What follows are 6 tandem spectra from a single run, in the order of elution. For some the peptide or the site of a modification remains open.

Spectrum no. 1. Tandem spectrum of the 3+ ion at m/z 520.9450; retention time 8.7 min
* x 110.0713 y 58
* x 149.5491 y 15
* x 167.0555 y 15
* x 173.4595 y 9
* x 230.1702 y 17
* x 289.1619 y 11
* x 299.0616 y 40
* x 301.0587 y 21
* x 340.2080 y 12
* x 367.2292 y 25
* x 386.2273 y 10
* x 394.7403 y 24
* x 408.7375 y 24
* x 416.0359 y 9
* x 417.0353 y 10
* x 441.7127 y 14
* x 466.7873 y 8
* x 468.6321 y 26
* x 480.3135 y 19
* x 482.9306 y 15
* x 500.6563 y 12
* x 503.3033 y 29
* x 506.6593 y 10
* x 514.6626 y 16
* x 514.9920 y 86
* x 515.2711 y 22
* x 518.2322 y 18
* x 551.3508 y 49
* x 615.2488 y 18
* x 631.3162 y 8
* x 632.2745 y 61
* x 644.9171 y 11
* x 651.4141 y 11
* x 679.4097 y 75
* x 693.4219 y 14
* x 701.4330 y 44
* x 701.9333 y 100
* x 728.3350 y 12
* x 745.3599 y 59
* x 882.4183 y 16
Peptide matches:
- [+229.1629]-HLAQHLNNDRN	firm, 99%
Intensity explained: 50% | Protein's organism: Homo sapiens | Termini: one end was not made by the enzyme
Fragment assignments:
* x 110.0713 y 58 assignment Imm-H
* x 149.5491 y 15 assignment unassigned
* x 167.0555 y 15 assignment unassigned
* x 173.4595 y 9 assignment unassigned
* x 230.1702 y 17 assignment intact tag
* x 289.1619 y 11 assignment y2
* x 299.0616 y 40 assignment unassigned
* x 301.0587 y 21 assignment unassigned
* x 340.2080 y 12 assignment b4 2+
* x 367.2292 y 25 assignment b1
* x 386.2273 y 10 assignment unassigned
* x 394.7403 y 24 assignment unassigned
* x 408.7375 y 24 assignment b5 2+
* x 416.0359 y 9 assignment unassigned
* x 417.0353 y 10 assignment unassigned
* x 441.7127 y 14 assignment y7 2+
* x 466.7873 y 8 assignment unassigned
* x 468.6321 y 26 assignment unassigned
* x 480.3135 y 19 assignment b2
* x 482.9306 y 15 assignment unassigned
* x 500.6563 y 12 assignment unassigned
* x 503.3033 y 29 assignment unassigned
* x 506.6593 y 10 assignment unassigned
* x 514.6626 y 16 assignment unassigned
* x 514.9920 y 86 assignment unassigned
* x 515.2711 y 22 assignment precursor-NH3 3+
* x 518.2322 y 18 assignment y4
* x 551.3508 y 49 assignment b3
* x 615.2488 y 18 assignment y5-NH3
* x 631.3162 y 8 assignment unassigned
* x 632.2745 y 61 assignment y5
* x 644.9171 y 11 assignment unassigned
* x 651.4141 y 11 assignment a4
* x 679.4097 y 75 assignment b4
* x 693.4219 y 14 assignment unassigned
* x 701.4330 y 44 assignment unassigned
* x 701.9333 y 100 assignment unassigned
* x 728.3350 y 12 assignment y6-NH3
* x 745.3599 y 59 assignment y6
* x 882.4183 y 16 assignment y7

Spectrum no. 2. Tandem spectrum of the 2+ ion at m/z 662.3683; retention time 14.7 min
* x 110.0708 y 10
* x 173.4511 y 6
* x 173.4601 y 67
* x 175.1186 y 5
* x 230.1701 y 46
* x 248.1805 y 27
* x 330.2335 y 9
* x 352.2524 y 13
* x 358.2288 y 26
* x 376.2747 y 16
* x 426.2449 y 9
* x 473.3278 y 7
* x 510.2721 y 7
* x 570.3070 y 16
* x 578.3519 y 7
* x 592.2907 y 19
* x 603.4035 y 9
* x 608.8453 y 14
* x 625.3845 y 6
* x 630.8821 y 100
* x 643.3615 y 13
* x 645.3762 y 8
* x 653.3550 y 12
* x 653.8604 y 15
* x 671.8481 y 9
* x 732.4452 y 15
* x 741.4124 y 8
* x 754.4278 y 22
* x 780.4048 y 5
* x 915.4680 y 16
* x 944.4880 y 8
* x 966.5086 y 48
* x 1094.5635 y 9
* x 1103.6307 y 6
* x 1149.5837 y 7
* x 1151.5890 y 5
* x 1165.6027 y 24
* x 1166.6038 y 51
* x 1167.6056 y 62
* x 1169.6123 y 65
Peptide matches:
- [+229.1629]-QPDEAVGK[+229.1629] + a sodium ion in place of a proton (+21.982 Da) (site open)	good, 90%
Protein's organism: Homo sapiens
Fragment assignments:
* x 110.0708 y 10 assignment unassigned
* x 173.4511 y 6 assignment unassigned
* x 173.4601 y 67 assignment unassigned
* x 175.1186 y 5 assignment unassigned
* x 230.1701 y 46 assignment intact tag
* x 248.1805 y 27 assignment unassigned
* x 330.2335 y 9 assignment a1
* x 352.2524 y 13 assignment unassigned
* x 358.2288 y 26 assignment b1
* x 376.2747 y 16 assignment y1
* x 426.2449 y 9 assignment unassigned
* x 473.3278 y 7 assignment unassigned
* x 510.2721 y 7 assignment unassigned
* x 570.3070 y 16 assignment b3
* x 578.3519 y 7 assignment unassigned
* x 592.2907 y 19 assignment unassigned
* x 603.4035 y 9 assignment y4
* x 608.8453 y 14 assignment unassigned
* x 625.3845 y 6 assignment unassigned
* x 630.8821 y 100 assignment unassigned
* x 643.3615 y 13 assignment unassigned
* x 645.3762 y 8 assignment unassigned
* x 653.3550 y 12 assignment unassigned
* x 653.8604 y 15 assignment precursor-NH3 2+
* x 671.8481 y 9 assignment unassigned
* x 732.4452 y 15 assignment unassigned
* x 741.4124 y 8 assignment unassigned
* x 754.4278 y 22 assignment y5
* x 780.4048 y 5 assignment unassigned
* x 915.4680 y 16 assignment unassigned
* x 944.4880 y 8 assignment unassigned
* x 966.5086 y 48 assignment y7
* x 1094.5635 y 9 assignment unassigned
* x 1103.6307 y 6 assignment unassigned
* x 1149.5837 y 7 assignment unassigned
* x 1151.5890 y 5 assignment unassigned
* x 1165.6027 y 24 assignment unassigned
* x 1166.6038 y 51 assignment unassigned
* x 1167.6056 y 62 assignment unassigned
* x 1169.6123 y 65 assignment unassigned

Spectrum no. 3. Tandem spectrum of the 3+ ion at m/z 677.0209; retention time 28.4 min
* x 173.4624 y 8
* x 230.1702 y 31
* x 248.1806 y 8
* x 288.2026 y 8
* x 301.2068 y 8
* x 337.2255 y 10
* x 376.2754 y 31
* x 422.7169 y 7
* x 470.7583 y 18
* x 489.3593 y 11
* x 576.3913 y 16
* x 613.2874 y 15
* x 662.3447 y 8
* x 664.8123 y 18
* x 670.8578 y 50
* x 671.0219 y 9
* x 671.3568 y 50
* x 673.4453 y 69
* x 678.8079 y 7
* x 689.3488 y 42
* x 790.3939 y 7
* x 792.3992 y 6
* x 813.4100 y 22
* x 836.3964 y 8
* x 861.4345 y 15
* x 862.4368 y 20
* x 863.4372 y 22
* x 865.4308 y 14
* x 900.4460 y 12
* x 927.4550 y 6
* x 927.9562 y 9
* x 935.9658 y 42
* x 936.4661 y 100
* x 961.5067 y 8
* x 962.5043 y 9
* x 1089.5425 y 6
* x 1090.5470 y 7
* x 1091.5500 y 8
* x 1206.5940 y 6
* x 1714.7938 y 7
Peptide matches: no reliable match

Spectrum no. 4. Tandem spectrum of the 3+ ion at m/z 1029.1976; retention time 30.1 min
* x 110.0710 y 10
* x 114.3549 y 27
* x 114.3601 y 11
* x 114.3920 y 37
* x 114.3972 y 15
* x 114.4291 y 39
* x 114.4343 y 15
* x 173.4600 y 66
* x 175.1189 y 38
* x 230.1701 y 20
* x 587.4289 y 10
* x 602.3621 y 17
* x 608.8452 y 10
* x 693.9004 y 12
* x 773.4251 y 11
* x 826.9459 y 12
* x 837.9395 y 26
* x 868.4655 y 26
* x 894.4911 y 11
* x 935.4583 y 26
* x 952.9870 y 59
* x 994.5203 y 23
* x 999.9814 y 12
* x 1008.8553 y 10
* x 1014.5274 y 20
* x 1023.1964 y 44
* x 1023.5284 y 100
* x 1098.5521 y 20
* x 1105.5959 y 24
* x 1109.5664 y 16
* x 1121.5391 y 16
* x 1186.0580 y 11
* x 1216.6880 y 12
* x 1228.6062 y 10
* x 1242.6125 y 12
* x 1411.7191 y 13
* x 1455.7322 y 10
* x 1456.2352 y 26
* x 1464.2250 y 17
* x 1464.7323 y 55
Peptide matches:
- [+229.1629]-K[+229.1629]EELEEVAHELAETEHENTVLR, carrying a sodium ion in place of a proton (+21.982 Da) at an undetermined site	tentative, 40%
Fragment assignments:
* x 110.0710 y 10 assignment Imm-H
* x 114.3549 y 27 assignment unassigned
* x 114.3601 y 11 assignment unassigned
* x 114.3920 y 37 assignment unassigned
* x 114.3972 y 15 assignment unassigned
* x 114.4291 y 39 assignment unassigned
* x 114.4343 y 15 assignment unassigned
* x 173.4600 y 66 assignment unassigned
* x 175.1189 y 38 assignment y1
* x 230.1701 y 20 assignment intact tag
* x 587.4289 y 10 assignment b1
* x 602.3621 y 17 assignment y5
* x 608.8452 y 10 assignment b6 2+
* x 693.9004 y 12 assignment b8 2+
* x 773.4251 y 11 assignment unassigned
* x 826.9459 y 12 assignment unassigned
* x 837.9395 y 26 assignment b10 2+
* x 868.4655 y 26 assignment y7
* x 894.4911 y 11 assignment unassigned
* x 935.4583 y 26 assignment y16 2+
* x 952.9870 y 59 assignment unassigned
* x 994.5203 y 23 assignment b13 2+
* x 999.9814 y 12 assignment y17 2+
* x 1008.8553 y 10 assignment unassigned
* x 1014.5274 y 20 assignment unassigned
* x 1023.1964 y 44 assignment precursor-H2O 3+
* x 1023.5284 y 100 assignment precursor-NH3 3+
* x 1098.5521 y 20 assignment y9
* x 1105.5959 y 24 assignment unassigned
* x 1109.5664 y 16 assignment b15 2+
* x 1121.5391 y 16 assignment unassigned
* x 1186.0580 y 11 assignment unassigned
* x 1216.6880 y 12 assignment b6
* x 1228.6062 y 10 assignment unassigned
* x 1242.6125 y 12 assignment b17 2+
* x 1411.7191 y 13 assignment y12
* x 1455.7322 y 10 assignment unassigned
* x 1456.2352 y 26 assignment b21 2+
* x 1464.2250 y 17 assignment unassigned
* x 1464.7323 y 55 assignment unassigned

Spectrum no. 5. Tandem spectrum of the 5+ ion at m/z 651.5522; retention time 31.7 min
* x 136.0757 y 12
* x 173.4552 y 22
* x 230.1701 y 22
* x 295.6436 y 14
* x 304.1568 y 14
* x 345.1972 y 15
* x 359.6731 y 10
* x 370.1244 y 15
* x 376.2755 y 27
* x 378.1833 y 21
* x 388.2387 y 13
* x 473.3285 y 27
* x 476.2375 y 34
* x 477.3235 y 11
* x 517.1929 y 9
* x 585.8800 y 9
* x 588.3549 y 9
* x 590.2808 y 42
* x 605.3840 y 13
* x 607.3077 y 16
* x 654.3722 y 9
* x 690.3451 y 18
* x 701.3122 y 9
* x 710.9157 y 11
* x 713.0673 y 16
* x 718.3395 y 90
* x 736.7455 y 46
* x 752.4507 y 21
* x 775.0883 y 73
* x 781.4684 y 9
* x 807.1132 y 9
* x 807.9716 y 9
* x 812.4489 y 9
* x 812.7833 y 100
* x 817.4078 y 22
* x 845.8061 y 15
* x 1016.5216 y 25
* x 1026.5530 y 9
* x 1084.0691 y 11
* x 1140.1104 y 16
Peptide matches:
- [+229.1629]-DMNQVLDAYENK[+229.1629]K[+229.1629]PFYLYTGR selected as M+1	fair, 80%
- [+229.1629]-DMNQVLDAYEN[+0.9840]K[+229.1629]K[+229.1629]PFYLYTGR	speculative, 10%
The 1 Da shift has two readings: isotope or deamidation.
Protein's organism: Homo sapiens
Fragment assignments under the best match:
* x 136.0757 y 12 assignment Imm-Y
* x 173.4552 y 22 assignment unassigned
* x 230.1701 y 22 assignment intact tag
* x 295.6436 y 14 assignment unassigned
* x 304.1568 y 14 assignment unassigned
* x 345.1972 y 15 assignment b1
* x 359.6731 y 10 assignment unassigned
* x 370.1244 y 15 assignment unassigned
* x 376.2755 y 27 assignment unassigned
* x 378.1833 y 21 assignment unassigned
* x 388.2387 y 13 assignment unassigned
* x 473.3285 y 27 assignment unassigned
* x 476.2375 y 34 assignment b2
* x 477.3235 y 11 assignment unassigned
* x 517.1929 y 9 assignment unassigned
* x 585.8800 y 9 assignment unassigned
* x 588.3549 y 9 assignment unassigned
* x 590.2808 y 42 assignment b3
* x 605.3840 y 13 assignment unassigned
* x 607.3077 y 16 assignment unassigned
* x 654.3722 y 9 assignment unassigned
* x 690.3451 y 18 assignment a4
* x 701.3122 y 9 assignment b4-NH3
* x 710.9157 y 11 assignment unassigned
* x 713.0673 y 16 assignment y13 3+
* x 718.3395 y 90 assignment b4
* x 736.7455 y 46 assignment y14 3+
* x 752.4507 y 21 assignment unassigned
* x 775.0883 y 73 assignment y15 3+
* x 781.4684 y 9 assignment unassigned
* x 807.1132 y 9 assignment unassigned
* x 807.9716 y 9 assignment unassigned
* x 812.4489 y 9 assignment unassigned
* x 812.7833 y 100 assignment y16 3+
* x 817.4078 y 22 assignment b5
* x 845.8061 y 15 assignment y17 3+
* x 1016.5216 y 25 assignment y8
* x 1026.5530 y 9 assignment unassigned
* x 1084.0691 y 11 assignment unassigned
* x 1140.1104 y 16 assignment unassigned

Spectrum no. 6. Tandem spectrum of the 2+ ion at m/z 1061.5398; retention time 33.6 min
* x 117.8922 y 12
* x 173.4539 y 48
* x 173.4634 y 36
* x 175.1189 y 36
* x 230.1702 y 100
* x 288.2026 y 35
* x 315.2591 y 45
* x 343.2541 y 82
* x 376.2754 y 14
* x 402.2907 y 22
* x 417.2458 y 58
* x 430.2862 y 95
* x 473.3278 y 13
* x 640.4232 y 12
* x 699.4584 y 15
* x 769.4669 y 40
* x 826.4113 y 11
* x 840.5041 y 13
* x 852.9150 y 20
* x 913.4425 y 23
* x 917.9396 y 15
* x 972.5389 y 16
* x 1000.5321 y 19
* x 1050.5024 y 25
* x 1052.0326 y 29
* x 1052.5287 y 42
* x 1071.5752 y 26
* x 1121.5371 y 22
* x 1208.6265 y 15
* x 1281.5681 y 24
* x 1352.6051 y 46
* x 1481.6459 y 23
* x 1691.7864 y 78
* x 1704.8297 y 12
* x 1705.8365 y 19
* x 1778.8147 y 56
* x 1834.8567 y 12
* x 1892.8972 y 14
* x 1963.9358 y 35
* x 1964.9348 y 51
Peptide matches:
- [+229.1629]-LSPLEAC[+57.0215]AHSFFDELR selected as M+1	firm, 99%
Intensity explained: 80% | Protein's organism: Homo sapiens
Fragment assignments:
* x 117.8922 y 12 assignment unassigned
* x 173.4539 y 48 assignment unassigned
* x 173.4634 y 36 assignment unassigned
* x 175.1189 y 36 assignment y1
* x 230.1702 y 100 assignment intact tag
* x 288.2026 y 35 assignment y2
* x 315.2591 y 45 assignment a1
* x 343.2541 y 82 assignment b1
* x 376.2754 y 14 assignment unassigned
* x 402.2907 y 22 assignment a2
* x 417.2458 y 58 assignment y3
* x 430.2862 y 95 assignment b2
* x 473.3278 y 13 assignment unassigned
* x 640.4232 y 12 assignment b4
* x 699.4584 y 15 assignment unassigned
* x 769.4669 y 40 assignment b5
* x 826.4113 y 11 assignment y6
* x 840.5041 y 13 assignment b6
* x 852.9150 y 20 assignment b13 2+
* x 913.4425 y 23 assignment y7
* x 917.9396 y 15 assignment unassigned
* x 972.5389 y 16 assignment a7
* x 1000.5321 y 19 assignment b7
* x 1050.5024 y 25 assignment y8
* x 1052.0326 y 29 assignment precursor-H2O 2+
* x 1052.5287 y 42 assignment precursor-NH3 2+
* x 1071.5752 y 26 assignment b8
* x 1121.5371 y 22 assignment y9
* x 1208.6265 y 15 assignment b9
* x 1281.5681 y 24 assignment y10
* x 1352.6051 y 46 assignment y11
* x 1481.6459 y 23 assignment y12
* x 1691.7864 y 78 assignment y14
* x 1704.8297 y 12 assignment b13
* x 1705.8365 y 19 assignment b13 13C
* x 1778.8147 y 56 assignment y15
* x 1834.8567 y 12 assignment unassigned
* x 1892.8972 y 14 assignment unassigned
* x 1963.9358 y 35 assignment unassigned
* x 1964.9348 y 51 assignment unassigned

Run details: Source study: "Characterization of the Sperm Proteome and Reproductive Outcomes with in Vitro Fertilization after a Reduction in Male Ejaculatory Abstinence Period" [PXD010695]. organism=Homo sapiens. The sample: material: sperm from semen; clinical group: normal. Proteins were proteolysed with trypsin. Acquired on Orbitrap Fusion with HCD.